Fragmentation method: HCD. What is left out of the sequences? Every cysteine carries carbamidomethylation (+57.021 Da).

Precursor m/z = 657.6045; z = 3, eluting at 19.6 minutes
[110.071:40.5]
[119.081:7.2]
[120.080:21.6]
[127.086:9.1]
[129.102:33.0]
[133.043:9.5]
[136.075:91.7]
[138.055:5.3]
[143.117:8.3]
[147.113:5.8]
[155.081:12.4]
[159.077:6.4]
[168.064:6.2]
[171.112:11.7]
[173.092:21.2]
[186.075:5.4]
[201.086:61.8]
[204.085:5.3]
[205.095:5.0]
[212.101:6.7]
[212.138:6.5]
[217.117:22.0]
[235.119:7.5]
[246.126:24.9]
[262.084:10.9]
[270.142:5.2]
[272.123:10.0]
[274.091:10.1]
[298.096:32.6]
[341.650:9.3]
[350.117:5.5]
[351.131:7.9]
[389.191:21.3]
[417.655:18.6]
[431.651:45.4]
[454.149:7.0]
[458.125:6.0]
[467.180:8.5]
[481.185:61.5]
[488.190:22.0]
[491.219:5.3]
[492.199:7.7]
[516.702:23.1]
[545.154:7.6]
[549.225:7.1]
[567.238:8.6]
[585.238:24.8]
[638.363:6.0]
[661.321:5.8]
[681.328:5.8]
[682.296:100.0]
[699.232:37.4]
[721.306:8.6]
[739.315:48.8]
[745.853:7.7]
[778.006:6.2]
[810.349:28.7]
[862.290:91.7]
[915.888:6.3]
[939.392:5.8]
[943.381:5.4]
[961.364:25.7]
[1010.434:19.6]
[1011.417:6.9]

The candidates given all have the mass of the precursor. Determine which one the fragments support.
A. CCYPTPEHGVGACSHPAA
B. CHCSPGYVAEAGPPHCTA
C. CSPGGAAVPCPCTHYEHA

B fits best. Matches (b and y ions) = 0 for A, 19 for B and 1 for C.

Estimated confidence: confident
Fragment annotation:
351.131 y3+
488.190 y4+
585.238 y5+
682.296 y6+
341.650 y6++
739.315 y7+
810.349 y8+
939.392 y9+
1010.434 y10+
298.096 b2+
458.125 b3+
545.154 b4+
699.232 b6+
350.117 b6++
862.290 b7+
431.651 b7++
961.364 b8+
481.185 b8++
516.702 b9++
173.092 y2-H2O+
567.238 y5-H2O+
721.306 y7-H2O+
133.043 a1+
127.086 int(PG-CO)
143.117 int(VA-CO)
155.081 int(PG)
171.112 int(VA)
201.086 int(AE)
235.119 int(PH)
262.084 int(CT)
272.123 int(AEA)
389.191 int(GPPH)
492.199 int(PPHC)
110.071 H immonium
136.075 Y immonium